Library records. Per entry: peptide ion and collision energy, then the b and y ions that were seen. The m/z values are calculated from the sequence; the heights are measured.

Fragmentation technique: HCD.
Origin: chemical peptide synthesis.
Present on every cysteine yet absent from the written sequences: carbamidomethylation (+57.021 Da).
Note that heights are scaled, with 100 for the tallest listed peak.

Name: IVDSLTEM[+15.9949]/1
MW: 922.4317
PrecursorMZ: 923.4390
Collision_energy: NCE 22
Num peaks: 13
166.053 15 y1
213.160 2 b2
295.096 18 y2
328.187 6 b3
396.144 100 y3
415.219 24 b4
509.228 28 y4
528.303 48 b5
596.260 28 y5
629.350 66 b6
711.287 40 y6
758.393 77 b7
810.355 5 y7

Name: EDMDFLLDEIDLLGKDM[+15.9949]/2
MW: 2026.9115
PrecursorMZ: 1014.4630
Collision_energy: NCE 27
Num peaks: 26
166.053 6 y1
245.077 15 b2
281.080 20 y2
376.117 3 b3
409.175 18 y3
466.197 100 y4
491.144 15 b4
579.281 40 y5
638.213 19 b5
692.365 21 y6
751.297 24 b6
807.392 34 y7
864.381 11 b7
920.476 18 y8
979.408 7 b8
1049.518 15 y9
1108.450 10 b9
1164.545 45 y10
1221.534 4 b10
1277.629 43 y11
1336.561 5 b11
1390.713 19 y12
1449.645 1 b12
1537.782 5 y13
1652.809 2 y14
1862.873 1 b16

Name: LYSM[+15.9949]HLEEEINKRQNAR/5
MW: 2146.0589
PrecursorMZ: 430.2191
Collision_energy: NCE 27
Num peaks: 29
175.119 4 y1
246.156 1 y2
277.155 6 b2
296.170 2 y7^3
322.683 5 y5^2
324.644 2 b5^2
333.865 10 y8^3
360.199 1 y3
376.879 8 y9^3
381.186 1 b6^2
386.730 14 y6^2
419.893 5 y10^3
443.752 61 y7^2
462.908 3 y11^3
488.258 3 y4
500.294 46 y8^2
500.602 15 y12^3
511.222 1 b4
546.289 92 y13^3
564.815 34 y9^2
574.750 1 b9^2
595.300 28 y14^3
596.630 1 b14^3
624.311 100 y15^3
629.337 56 y10^2
648.281 3 b5
693.858 51 y11^2
750.400 35 y12^2
818.929 16 y13^2

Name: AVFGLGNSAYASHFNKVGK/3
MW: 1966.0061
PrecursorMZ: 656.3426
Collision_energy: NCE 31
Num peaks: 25
147.113 32 y1
171.113 62 b2
204.134 28 y2
303.203 15 y3
318.181 17 b3
375.203 21 b4
431.298 5 y4
545.341 5 y5
575.804 14 y10^2
611.322 15 y11^2
638.309 10 b13^2
654.838 18 y12^2
692.409 8 y6
711.860 18 y13^2
740.371 100 y14^2
796.913 37 y15^2
825.423 94 y16^2
829.468 7 y7
882.447 8 b17^2
898.958 68 y17^2
916.500 13 y8
987.537 15 y9
1150.600 13 y10
1221.637 8 y11
1308.670 7 y12